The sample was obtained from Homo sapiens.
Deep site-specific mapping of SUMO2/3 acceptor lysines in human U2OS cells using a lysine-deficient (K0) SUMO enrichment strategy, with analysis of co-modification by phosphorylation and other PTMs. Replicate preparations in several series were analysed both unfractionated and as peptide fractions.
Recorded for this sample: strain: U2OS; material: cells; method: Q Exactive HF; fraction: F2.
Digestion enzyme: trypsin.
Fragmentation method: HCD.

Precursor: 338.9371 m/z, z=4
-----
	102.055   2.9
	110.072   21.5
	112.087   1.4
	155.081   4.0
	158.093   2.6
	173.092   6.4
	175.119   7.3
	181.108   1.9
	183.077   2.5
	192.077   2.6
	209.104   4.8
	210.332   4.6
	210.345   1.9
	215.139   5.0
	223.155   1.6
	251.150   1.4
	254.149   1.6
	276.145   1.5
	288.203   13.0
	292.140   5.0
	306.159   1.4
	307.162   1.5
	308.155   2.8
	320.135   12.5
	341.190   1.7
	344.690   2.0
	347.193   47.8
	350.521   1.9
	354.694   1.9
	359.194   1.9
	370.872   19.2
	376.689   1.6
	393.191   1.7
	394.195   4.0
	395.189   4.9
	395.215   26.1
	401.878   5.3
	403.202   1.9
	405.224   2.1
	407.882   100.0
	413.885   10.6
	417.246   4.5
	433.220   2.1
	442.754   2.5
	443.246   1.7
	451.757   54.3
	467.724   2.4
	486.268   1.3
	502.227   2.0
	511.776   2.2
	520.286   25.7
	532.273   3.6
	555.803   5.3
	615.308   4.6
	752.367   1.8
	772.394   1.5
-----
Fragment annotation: 175.12 [y1 +R], 288.20 [y2 +L], 417.25 [y3 +E], 532.27 [y4 +D], 344.69 [y5^2 +R], 395.22 [y6^2 +T], 451.76 [y7^2 +L], 520.29 [y8^2 +H], 347.19 [y8^3], 555.80 [y9^2 +A], 370.87 [y9^3], 413.89 [y10^3 +E], 158.09 [y1-NH3], 772.39 [y6-NH3], 442.75 [y7-H2O^2], 443.25 [y7-NH3^2], 511.78 [y8-NH3^2], 433.22 [b4-H2O], 215.14 [a2], 181.11 [AH-CO internal], 209.10 [AH internal], 223.16 [HL-CO internal], 251.15 [HL internal], 486.27 [LTRD internal], 502.23 [TRDE internal], 102.06 [immonium E], 110.07 [immonium H], 112.09 [immonium R-NH3]
Best hit: LEAHLTRDELR
Est. probability: 0.99
Molecular formula: C57H97N19O19 | Theoretical neutral mass: 1351.7208 Da | Matched intensity: 60% | Cleavages seen: 10 of 10 | Species: Homo sapiens | Neutral mass: 1351.719 Da